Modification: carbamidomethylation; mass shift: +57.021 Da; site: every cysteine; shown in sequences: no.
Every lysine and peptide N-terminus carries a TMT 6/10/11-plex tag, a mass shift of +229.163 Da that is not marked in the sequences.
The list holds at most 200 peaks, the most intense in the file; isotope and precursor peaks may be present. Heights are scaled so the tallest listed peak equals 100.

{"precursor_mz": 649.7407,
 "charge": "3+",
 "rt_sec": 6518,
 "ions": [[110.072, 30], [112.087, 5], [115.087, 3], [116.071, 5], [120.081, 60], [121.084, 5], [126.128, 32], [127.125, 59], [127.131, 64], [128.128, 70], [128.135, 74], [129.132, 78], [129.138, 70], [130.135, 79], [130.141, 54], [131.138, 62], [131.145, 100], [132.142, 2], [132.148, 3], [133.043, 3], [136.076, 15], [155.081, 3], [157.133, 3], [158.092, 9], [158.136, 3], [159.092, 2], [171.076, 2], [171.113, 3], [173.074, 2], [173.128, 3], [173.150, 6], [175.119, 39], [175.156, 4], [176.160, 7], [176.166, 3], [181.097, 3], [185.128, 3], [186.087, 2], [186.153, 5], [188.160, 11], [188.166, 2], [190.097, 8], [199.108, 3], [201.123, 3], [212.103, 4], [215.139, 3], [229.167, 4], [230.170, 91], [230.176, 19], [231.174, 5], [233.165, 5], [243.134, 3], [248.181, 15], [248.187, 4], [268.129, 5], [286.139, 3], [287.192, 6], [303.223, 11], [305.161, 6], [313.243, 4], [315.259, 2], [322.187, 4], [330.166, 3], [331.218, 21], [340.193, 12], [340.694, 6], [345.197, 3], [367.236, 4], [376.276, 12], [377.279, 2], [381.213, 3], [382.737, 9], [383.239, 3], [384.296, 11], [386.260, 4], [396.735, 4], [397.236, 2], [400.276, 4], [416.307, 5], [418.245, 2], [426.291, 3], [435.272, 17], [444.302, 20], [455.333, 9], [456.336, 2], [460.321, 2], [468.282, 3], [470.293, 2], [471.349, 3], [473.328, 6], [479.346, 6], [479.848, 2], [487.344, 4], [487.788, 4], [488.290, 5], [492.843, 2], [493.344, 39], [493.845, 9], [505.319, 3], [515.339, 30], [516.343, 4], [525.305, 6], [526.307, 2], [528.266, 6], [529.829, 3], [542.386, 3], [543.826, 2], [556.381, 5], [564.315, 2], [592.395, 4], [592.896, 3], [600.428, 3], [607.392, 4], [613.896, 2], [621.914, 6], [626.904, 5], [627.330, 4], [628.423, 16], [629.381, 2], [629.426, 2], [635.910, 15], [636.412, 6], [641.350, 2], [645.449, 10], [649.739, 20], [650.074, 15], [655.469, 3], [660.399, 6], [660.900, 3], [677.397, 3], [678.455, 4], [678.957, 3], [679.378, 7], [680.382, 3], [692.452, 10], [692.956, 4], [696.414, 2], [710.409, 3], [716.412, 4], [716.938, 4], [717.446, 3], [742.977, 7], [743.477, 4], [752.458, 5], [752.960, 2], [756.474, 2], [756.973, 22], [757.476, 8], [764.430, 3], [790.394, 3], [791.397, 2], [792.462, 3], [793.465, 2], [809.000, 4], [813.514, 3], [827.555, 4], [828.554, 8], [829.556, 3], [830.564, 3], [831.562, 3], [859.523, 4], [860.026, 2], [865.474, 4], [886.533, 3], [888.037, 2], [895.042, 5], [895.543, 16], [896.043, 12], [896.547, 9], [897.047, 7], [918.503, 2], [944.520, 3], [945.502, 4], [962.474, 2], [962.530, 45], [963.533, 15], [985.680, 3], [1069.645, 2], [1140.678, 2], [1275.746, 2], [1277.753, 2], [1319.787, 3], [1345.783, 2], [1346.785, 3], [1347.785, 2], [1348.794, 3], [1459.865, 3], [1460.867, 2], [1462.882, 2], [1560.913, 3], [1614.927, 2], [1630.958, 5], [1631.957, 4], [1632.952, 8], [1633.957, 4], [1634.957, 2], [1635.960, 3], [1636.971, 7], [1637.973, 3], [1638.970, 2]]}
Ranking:
  TLALKPTSLELFR (confidence 0.99)
Formula: C85[13C]8H157N19[15N]2O23
Bonds covered: 12 of 12
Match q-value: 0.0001
Source protein: Engulfment and cell motility protein 3 (ELMO3, Q96BJ8)
Location: 478-490
Order not fixed by the main ion series: none
Fragment assignments:
* 131.15 = tag reporter
* 230.17 = whole tag
* 130.14 = tag reporter
* 129.13 = tag reporter
* 128.14 = tag reporter
* 128.13 = tag reporter
* 129.14 = tag reporter
* 127.13 = tag reporter
* 131.14 = tag reporter
* 120.08 = F immonium
* 127.13 = tag reporter
* 130.14 = tag reporter
* 962.53 = y8
* 493.34 = b5++
* 175.12 = y1
* 126.13 = tag reporter
* 515.34 = b3
* 756.97 = b10++
* 331.22 = b1
* 649.74 = prec+++
* 444.30 = b2
* 435.27 = y3
* 628.42 = b4
* 963.53 = y8 iso1
* 650.07 = prec+++ iso1
* 635.91 = b8++
* 303.22 = a1
* 692.45 = b9++
* 493.85 = b5++ iso1
* 158.09 = y1-NH3
* 757.48 = b10++ iso1
* 528.27 = int PTSLE
* 660.40 = y9++
* 636.41 = b8++ iso1
* 305.16 = y2-NH3
* 752.46 = y11++
* 416.31 = a2
* 231.17 = whole tag iso1
* 268.13 = int PTS-H2O
* 121.08 = F immonium iso1
* 112.09 = R-NH3 immonium
* 626.90 = b8-H2O++
* 516.34 = b3 iso1
* 809.00 = y12++
* 945.50 = y8-NH3
* 487.34 = a3
* 716.94 = y10++
* 322.19 = y2
* 692.96 = b9++ iso1
* 592.40 = b7++
* 865.47 = y7
* 286.14 = int PTS
* 426.29 = b2-H2O
* 764.43 = y6
* 1319.79 = y9
* 215.14 = int LE-CO
* 813.51 = b11++
* 600.43 = a4
* 677.40 = y5
* 243.13 = int LE
* 655.47 = int LALK
* 199.11 = int PT
* 132.15 = tag reporter iso1
* 944.52 = y8-H2O
* 157.13 = int LA-CO
* 173.13 = int SL-CO
* 592.90 = b7++ iso1
* 471.35 = int LK
* 185.13 = int LA
* 985.68 = b5
* 660.90 = y9++ iso1
* 542.39 = int ALK
* 181.10 = int PT-H2O
* 717.45 = y10++ iso1
* 171.11 = int PT-CO
* 201.12 = int SL
* 330.17 = int SLE
* 752.96 = y11++ iso1
* 564.32 = y4
* 641.35 = int PTSLEL
* 629.43 = b4 iso1
* 418.25 = y3-NH3
* 132.14 = tag reporter iso1

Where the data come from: The sample is from Homo sapiens. Experimental condition: run type: fraction series; material: cells; fraction: 8. Enzyme: trypsin. Instrument = Q Exactive HF; fragmentation = HCD.